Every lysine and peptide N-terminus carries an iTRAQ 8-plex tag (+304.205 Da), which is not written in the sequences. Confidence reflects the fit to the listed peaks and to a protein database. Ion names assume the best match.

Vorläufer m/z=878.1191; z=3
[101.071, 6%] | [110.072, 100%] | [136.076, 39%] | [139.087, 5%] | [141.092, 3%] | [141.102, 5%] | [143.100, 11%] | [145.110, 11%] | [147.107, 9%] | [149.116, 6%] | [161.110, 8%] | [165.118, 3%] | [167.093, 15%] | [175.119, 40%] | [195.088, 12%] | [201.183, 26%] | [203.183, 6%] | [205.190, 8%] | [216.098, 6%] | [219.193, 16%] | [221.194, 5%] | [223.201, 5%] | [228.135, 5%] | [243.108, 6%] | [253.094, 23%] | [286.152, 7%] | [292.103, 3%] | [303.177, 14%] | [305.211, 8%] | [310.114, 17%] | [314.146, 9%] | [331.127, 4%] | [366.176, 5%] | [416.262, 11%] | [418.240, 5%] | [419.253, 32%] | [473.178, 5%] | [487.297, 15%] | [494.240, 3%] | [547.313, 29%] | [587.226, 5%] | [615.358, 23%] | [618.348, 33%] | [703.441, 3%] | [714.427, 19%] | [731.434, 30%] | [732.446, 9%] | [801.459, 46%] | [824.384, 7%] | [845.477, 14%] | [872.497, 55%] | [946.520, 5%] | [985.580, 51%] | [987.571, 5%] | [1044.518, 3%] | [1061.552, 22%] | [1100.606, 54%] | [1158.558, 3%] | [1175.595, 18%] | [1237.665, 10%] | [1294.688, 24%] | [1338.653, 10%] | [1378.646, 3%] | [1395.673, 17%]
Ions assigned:
175.119: y1 +R
303.177: y2 +Q
416.262: y3 +L
487.297: y4 +A
615.358: y5 +Q
714.427: y6 +V
801.459: y7 +S
872.497: y8 +A
985.580: y9 +L
1100.606: y10 +D
1237.665: y11 +H
1294.688: y12 +G
419.253: b1 +N
547.313: b2 +Q
618.348: b3 +A
731.434: b4 +L
845.477: b5 +N
946.520: b6 +T
1061.552: b7 +D
1175.595: b8 +N
1338.653: b9 +Y
1395.673: b10 +G
824.384: b12²⁺ +HD
286.152: y2-NH3
1044.518: b7-NH3
1158.558: b8-NH3
1378.646: b10-NH3
703.441: a4
167.093: int(GH-CO)
195.088: int(GH)
216.098: int(NT)
228.135: int(LN)
253.094: int(HD)
310.114: int(GHD)
331.127: int(NTD)
366.176: int(HDL)
473.178: int(YGHD)
101.071: imm. Q
110.072: imm. H
136.076: imm. Y
305.211: whole tag
Peptide candidates: {"NQALNTDNYGHDLASVQALQR": 0.99}
Chemical formula: C104[13C]7H178N35[15N]O38; Theoretical neutral mass: 2631.3308 Da; Intensity explained: 83%; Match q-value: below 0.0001; From protein: Spectrin alpha chain, non-erythrocytic 1 (A0A3Q1EVZ1); Residues: 1135-1155; Taxon: Acanthochromis polyacanthus; Precursor neutral mass: 2631.335 Da; Order not fixed by the main ion series: none

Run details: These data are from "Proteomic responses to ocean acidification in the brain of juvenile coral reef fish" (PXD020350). Species: Acanthochromis polyacanthus. Recorded for this sample: material: whole brain; time: juvenile, 5 weeks old; extract: protein, tryptic peptides, SCX fractionated; mixed channels: control and elevated CO2 (short-term, long-term, inter-generational) for sensitive and tolerant parental phenotypes. The enzyme used for digestion was trypsin. Spectrometer: Q Exactive HF.